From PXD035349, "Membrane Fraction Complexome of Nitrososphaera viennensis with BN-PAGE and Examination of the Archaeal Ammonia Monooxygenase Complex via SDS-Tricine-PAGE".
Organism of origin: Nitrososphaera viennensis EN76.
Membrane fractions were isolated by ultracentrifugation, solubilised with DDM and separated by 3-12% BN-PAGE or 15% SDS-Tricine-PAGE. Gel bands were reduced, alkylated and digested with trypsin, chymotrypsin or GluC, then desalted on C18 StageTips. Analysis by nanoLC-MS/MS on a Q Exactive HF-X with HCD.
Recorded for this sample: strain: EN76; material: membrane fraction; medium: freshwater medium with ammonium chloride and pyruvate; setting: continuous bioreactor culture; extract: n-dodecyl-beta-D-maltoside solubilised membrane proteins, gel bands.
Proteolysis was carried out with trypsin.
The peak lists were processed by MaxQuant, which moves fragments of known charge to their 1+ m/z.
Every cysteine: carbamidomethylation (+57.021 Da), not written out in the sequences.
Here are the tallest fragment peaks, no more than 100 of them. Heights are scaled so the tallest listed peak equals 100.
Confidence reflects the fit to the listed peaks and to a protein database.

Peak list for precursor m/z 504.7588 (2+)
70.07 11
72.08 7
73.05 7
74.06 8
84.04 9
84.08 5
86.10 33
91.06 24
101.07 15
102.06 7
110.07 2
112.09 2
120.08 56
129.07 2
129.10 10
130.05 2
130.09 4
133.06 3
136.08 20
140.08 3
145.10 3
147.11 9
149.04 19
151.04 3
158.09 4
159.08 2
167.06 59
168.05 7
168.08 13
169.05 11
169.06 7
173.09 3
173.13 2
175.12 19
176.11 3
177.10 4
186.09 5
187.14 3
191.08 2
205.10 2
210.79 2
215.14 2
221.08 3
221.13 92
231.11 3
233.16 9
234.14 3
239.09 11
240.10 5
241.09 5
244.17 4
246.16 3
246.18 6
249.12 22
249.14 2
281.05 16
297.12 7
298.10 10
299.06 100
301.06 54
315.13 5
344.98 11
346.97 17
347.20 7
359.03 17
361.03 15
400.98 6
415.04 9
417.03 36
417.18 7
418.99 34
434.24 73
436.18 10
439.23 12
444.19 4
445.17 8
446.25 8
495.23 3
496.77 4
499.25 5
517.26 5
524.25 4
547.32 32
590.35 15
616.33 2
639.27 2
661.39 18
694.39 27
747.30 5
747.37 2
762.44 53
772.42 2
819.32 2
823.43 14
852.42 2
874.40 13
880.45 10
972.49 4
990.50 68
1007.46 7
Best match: QGEFISTAR, 99%
Mods: none
Explained intensity: 28%
Cleavages seen: 8 of 8
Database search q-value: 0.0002
Observed mass: 1007.503 Da
Peak labels:
y1	175.12
y2	246.16
y3	347.20
y4	434.24
y5	547.32
y6	694.39
y7	823.43
y8	880.45
b2	186.09
b3	315.13
b2-H2O	168.08
b2-NH3	169.06
b3-H2O	297.12
b3-NH3	298.10
b4-H2O	444.19
b4-NH3	445.17
a1	101.07
a2	158.09
immonium T	74.06
immonium E-H2O	84.04
immonium L/I	86.10
immonium E	102.06
immonium R-NH3	112.09
immonium F	120.08